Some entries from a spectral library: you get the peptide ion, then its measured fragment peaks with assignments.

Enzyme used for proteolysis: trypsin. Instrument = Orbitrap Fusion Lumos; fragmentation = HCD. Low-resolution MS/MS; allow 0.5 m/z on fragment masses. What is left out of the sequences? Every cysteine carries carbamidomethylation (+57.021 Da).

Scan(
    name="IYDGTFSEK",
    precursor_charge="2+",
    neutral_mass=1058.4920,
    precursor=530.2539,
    peaks=[(171.06, 3), (187.19, 4), (215.14, 3), (249.18, 47, "a2"), (250.16, 5), (258.18, 4, "y2-H2O"), (276.27, 3, "y2"), (277.18, 7, "b2"), (301.19, 3), (361.30, 3), (363.22, 15, "y3"), (366.33, 3), (510.31, 8, "y4"), (511.33, 3, "y4 13C"), (521.55, 3), (532.35, 3, "b5-H2O"), (559.31, 3), (561.30, 3), (611.37, 3, "y5"), (638.07, 3), (650.36, 3, "y6-H2O"), (662.43, 11), (668.39, 29, "y6"), (669.32, 11, "y6 13C"), (672.47, 3), (673.41, 3), (731.38, 6), (765.39, 8, "y7-H2O"), (766.39, 4), (775.49, 5), (783.42, 100, "y7"), (784.37, 39), (785.20, 4), (800.45, 5), (801.47, 3), (928.44, 7, "y8-H2O"), (929.40, 3), (946.46, 62, "y8"), (947.42, 36, "y8 13C"), (948.35, 4)]
)
Estimated probability: 99%

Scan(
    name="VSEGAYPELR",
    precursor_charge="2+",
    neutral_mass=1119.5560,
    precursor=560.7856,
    peaks=[(159.09, 18, "a2"), (169.14, 10, "b2-H2O"), (175.07, 8, "y1"), (187.13, 20, "b2"), (189.14, 8), (199.11, 6), (217.13, 10), (227.16, 4), (257.55, 8), (258.21, 7), (274.12, 13), (288.27, 19, "y2"), (298.19, 10, "b3-H2O"), (317.18, 4), (327.15, 7), (345.17, 11, "a4"), (375.23, 5), (416.27, 5, "a5"), (417.32, 4, "y3"), (444.26, 5, "b5"), (490.29, 4), (497.34, 9, "y4-NH3"), (502.50, 4), (514.36, 100, "y4"), (515.38, 26, "y4 13C"), (660.48, 4, "y5-NH3"), (677.42, 62, "y5"), (678.42, 20, "y5 13C"), (748.45, 25, "y6"), (749.43, 10, "y6 13C"), (805.52, 100, "y7"), (806.50, 48, "y7 13C"), (916.50, 7, "y8-H2O"), (917.54, 4), (934.51, 63, "y8"), (935.50, 34, "y8 13C"), (1003.57, 7, "y9-H2O"), (1004.49, 5), (1021.53, 61, "y9"), (1022.53, 41, "y9 13C")]
)
Estimated probability: 99%

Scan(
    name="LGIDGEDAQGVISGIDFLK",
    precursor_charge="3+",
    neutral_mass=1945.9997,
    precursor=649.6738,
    peaks=[(260.19, 7, "y2"), (286.17, 6), (373.17, 7), (399.27, 9, "b4"), (407.30, 14, "y3"), (450.31, 7, "b9++"), (472.31, 6), (478.66, 12, "b10++"), (479.34, 6), (520.26, 8), (522.31, 15, "y4"), (523.27, 7), (585.36, 8, "b6"), (633.33, 7), (635.41, 7, "y5"), (682.38, 6), (692.41, 45, "y6"), (693.37, 17, "y6 13C"), (700.37, 18, "b7"), (701.43, 7, "b7 13C"), (771.48, 10, "b8"), (772.37, 8), (779.46, 100, "y7"), (780.46, 40, "y7 13C"), (781.45, 9), (786.35, 6), (788.40, 10), (892.54, 74, "y8"), (893.57, 35, "y8 13C"), (894.57, 11), (899.40, 7, "b9"), (930.61, 9), (938.46, 10, "b10-H2O"), (939.43, 10, "b10-NH3"), (956.49, 34, "b10"), (957.47, 17, "b10 13C"), (1048.69, 19, "y10"), (1049.69, 12, "y10 13C"), (1055.56, 16, "b11"), (1056.55, 9, "b11 13C")]
)
Estimated probability: 99%